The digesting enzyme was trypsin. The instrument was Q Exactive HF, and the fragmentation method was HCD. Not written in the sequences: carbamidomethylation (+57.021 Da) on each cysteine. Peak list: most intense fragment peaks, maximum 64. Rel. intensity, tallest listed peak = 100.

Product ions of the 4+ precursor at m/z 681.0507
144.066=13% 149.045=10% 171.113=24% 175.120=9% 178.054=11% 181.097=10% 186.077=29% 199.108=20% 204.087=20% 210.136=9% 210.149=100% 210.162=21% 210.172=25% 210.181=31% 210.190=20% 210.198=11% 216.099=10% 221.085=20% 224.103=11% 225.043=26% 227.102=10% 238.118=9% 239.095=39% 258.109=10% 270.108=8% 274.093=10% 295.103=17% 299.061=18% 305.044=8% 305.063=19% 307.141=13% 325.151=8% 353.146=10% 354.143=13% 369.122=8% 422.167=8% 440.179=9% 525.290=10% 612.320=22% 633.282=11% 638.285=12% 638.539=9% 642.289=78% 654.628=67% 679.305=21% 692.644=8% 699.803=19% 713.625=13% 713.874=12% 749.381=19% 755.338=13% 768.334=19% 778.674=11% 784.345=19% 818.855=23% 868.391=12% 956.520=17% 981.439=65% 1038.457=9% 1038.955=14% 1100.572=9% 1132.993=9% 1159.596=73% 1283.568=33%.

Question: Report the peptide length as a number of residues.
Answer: Its length is 25 residues.

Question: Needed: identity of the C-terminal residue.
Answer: Arginine, i.e. R.

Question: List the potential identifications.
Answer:
#1 DGPTSSTNPEVTHDPCNYHSHGGVR (very high)

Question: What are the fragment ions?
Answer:
175.120 y1
270.108 b3
353.146 b4-H2O
354.143 int THD
440.179 b5-H2O
525.290 y5
612.320 y6
633.282 y11-H2O++
642.289 y11++
654.628 y17+++
679.305 int PEVTHD
692.644 y18+++
699.803 y12++
749.381 y7
755.338 y20+++
768.334 b15++
784.345 y21+++
818.855 y14++
868.391 y15++
981.439 y17++
1038.457 y18++
1038.955 y18++ iso1
1283.568 y11

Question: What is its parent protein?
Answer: Repulsive guidance molecule B (Rgmb, Q7TQ33), residues 127 to 151.

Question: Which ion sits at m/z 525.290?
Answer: The signal at m/z 525.290 corresponds to y5, namely the last 5 residues (HGGVR), charge 1+.

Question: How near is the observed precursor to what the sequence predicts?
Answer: The error is +3.8 ppm, given a calculated m/z of 681.0481.